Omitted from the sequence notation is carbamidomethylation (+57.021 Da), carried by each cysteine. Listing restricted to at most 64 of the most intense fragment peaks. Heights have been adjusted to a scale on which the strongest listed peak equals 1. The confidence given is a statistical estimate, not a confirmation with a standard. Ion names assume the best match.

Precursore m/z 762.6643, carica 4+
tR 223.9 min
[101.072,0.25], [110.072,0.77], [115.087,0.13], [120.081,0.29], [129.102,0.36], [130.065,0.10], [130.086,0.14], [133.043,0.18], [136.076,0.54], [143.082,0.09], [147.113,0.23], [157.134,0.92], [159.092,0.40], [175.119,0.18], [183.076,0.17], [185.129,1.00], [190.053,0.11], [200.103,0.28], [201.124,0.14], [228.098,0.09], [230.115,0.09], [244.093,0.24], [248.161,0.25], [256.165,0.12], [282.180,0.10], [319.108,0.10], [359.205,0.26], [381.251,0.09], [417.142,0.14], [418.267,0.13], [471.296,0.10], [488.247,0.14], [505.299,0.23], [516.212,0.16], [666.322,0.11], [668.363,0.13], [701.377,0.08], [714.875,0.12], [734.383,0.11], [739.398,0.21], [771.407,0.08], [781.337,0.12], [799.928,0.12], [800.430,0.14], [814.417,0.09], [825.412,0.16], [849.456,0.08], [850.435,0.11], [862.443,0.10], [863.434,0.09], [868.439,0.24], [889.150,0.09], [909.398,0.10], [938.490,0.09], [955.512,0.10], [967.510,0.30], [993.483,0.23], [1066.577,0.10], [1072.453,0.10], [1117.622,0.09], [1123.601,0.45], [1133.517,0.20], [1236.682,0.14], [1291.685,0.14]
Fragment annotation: 147.113 -> y1 | 248.161 -> y2 | 418.267 -> y4 | 505.299 -> y5 | 668.363 -> y6 | 739.398 -> y7 | 868.439 -> y8 | 967.510 -> y9 | 1066.577 -> y10 | 1123.601 -> y11 | 1236.682 -> y12 | 185.129 -> b2 | 256.165 -> b3 | 129.102 -> y1-H2O | 130.086 -> y1-NH3 | 201.124 -> y4-NH3^2+ | 850.435 -> y8-H2O | 157.134 -> a2 | 115.087 -> int. AA-CO | 143.082 -> int. AA | 200.103 -> int. AQ | 319.108 -> int. SCA | 101.072 -> Q immonium | 110.072 -> H immonium | 133.043 -> C(cam) immonium | 136.076 -> Y immonium
Ranked matches:
1) LAAQSCALSLVRQLYHLGVVEAYSGLTK (good)
Mods: only the fixed ones | Formula: C136H223N37O40S | Cleavages seen: 13 of 27 | Organism: Homo sapiens | Order not shown by the fragments: L1-A2, Q4-H16, G25-L26

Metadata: The origin of the sample is Homo sapiens. Recorded for this sample: material: peripheral blood mononuclear cells; treatment: untreated control; extract: nuclear proteins; method: Q Exactive LC-MS/MS. Digest: trypsin. Dissociation method: HCD.